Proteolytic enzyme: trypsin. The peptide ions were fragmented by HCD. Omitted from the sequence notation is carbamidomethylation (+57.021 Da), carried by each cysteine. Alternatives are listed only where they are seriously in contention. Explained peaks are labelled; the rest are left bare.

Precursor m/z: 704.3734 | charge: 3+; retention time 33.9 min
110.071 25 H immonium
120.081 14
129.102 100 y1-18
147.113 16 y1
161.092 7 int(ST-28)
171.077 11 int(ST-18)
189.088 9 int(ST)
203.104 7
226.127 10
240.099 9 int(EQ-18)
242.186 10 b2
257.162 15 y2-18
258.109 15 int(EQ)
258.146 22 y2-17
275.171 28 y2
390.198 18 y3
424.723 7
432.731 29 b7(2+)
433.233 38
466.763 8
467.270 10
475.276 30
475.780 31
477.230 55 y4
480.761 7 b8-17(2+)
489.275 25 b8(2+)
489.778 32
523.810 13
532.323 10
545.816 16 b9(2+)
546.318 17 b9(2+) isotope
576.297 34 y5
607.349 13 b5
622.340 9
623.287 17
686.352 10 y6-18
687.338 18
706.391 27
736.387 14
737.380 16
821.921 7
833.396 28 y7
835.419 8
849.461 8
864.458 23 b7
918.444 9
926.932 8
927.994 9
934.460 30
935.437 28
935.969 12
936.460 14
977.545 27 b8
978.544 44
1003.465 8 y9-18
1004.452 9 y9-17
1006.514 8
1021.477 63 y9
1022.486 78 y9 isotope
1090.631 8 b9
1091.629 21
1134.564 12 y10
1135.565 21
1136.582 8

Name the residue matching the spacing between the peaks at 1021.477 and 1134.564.
That is a gap of 113.087, so it matches leucine or isoleucine (L/I) (residue mass 113.084).

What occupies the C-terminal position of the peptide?
That is lysine (K).

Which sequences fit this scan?
LKEVHEQLLSTEQVSDQK (high, 99%)

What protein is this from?
Multimerin-1 (MMRN1, Q13201), residues 513 to 530.